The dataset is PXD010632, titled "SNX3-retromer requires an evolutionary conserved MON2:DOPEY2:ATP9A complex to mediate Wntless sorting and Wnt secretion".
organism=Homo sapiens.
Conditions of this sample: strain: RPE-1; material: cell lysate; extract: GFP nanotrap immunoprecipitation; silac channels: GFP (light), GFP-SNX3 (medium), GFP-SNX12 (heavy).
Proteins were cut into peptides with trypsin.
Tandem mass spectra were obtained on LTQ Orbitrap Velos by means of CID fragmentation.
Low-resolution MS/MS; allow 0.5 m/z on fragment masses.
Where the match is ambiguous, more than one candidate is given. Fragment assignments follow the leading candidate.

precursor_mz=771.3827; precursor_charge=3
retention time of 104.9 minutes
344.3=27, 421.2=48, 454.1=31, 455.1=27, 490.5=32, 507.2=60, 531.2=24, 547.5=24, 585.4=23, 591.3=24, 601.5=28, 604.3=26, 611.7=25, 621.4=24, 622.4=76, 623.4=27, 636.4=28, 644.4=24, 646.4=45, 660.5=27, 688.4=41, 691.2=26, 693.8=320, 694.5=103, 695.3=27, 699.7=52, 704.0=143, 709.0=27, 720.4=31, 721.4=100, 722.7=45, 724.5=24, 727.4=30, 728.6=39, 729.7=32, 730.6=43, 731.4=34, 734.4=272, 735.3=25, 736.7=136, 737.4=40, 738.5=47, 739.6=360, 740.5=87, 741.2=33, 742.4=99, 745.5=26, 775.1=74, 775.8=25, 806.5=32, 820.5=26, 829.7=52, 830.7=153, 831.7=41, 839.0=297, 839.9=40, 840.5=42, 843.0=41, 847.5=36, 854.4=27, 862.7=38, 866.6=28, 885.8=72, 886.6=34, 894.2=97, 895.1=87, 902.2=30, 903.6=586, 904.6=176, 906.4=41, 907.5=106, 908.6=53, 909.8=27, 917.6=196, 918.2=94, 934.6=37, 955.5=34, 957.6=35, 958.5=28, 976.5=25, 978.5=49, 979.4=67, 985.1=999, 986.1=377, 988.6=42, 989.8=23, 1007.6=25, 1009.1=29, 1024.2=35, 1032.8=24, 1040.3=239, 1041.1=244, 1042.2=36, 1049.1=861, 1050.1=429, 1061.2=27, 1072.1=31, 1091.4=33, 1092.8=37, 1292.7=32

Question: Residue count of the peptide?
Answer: 20 amino acid residues.

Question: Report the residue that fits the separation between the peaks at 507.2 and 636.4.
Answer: Difference 129.2, in line with glutamate (E) (residue mass 129.0).

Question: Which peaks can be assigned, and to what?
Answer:
y17++: 985.1
y18++: 1049.1
y16++: 903.6
y13++: 739.6
y15++: 839.0
y18-H2O++: 1040.3
y12++: 704.0
y7: 907.5
b13-H2O++: 694.5
y6: 721.4
y19+++: 742.4
y5: 622.4
b4: 507.2
y7 isotope: 908.6
y8: 978.5
b8: 906.4
b5: 636.4
b3: 344.3
y5 isotope: 623.4

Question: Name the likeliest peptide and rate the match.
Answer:
1. SQQYEQAADAELAWVAETK(+8.01)R(+10.01) - 99%

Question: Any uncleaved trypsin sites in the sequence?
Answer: Missed sites: 0.